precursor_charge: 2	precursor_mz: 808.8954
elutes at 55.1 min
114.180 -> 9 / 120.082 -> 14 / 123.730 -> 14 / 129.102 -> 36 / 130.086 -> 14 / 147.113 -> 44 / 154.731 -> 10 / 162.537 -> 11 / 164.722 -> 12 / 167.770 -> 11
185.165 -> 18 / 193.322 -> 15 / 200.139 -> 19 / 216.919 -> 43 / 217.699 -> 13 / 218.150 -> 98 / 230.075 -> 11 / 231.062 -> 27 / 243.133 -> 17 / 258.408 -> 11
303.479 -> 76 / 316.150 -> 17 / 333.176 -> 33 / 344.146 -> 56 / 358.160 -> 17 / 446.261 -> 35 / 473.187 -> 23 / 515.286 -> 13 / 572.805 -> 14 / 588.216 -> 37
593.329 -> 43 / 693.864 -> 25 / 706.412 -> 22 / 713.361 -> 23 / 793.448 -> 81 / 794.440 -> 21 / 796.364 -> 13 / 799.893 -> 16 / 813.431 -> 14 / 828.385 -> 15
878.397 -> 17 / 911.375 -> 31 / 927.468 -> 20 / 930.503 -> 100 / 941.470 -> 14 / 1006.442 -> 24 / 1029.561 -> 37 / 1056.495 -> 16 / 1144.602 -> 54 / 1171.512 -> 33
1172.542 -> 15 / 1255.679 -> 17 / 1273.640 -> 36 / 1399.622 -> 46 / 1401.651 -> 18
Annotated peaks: y1 (147.113), y2 (218.150), y3 (333.176), y4 (446.261), y5 (593.329), y6 (706.412), y7 (793.448), y8 (930.503), y9 (1029.561), y9^2 (515.286), y10 (1144.602), y10^2 (572.805), y11 (1273.640), y12^2 (693.864), b2 (231.062), b3 (344.146), b4 (473.187), b5 (588.216), b8 (911.375), b10 (1171.512), b12 (1399.622), y1-H2O (129.102), y1-NH3 (130.086), y2-H2O (200.139), b9-H2O (1006.442), a3 (316.150), precursor-H2O^2 (799.893), internal IE (243.133), internal DIE (358.160), F immonium (120.082)
ID: DDIEDVHSLFLDAK
Confidence: near certain
Other candidates: none close
Elemental formula: C71H109N17O26
Calculated mass: 1615.7730 Da
Precursor error: +2.0 ppm
Intensity explained: 70%
Backbone bonds with an ion: 12 of 13
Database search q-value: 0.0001
Precursor neutral mass: 1615.776 Da

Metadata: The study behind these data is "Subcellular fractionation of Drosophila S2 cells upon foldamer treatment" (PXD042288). This one is from Drosophila melanogaster. Cells were separated with a subcellular protein fractionation kit with an adapted MNase step, then digested by iST with SP3. Peptides were run on nanoLC C18 with a 50-min gradient and DDA on a Q Exactive HF or Orbitrap Exploris 480. Experimental condition: material: cultured cells; medium: Schneider's Drosophila medium; time: 48 h. The digest was prepared with trypsin. Setup: Q Exactive HF, HCD.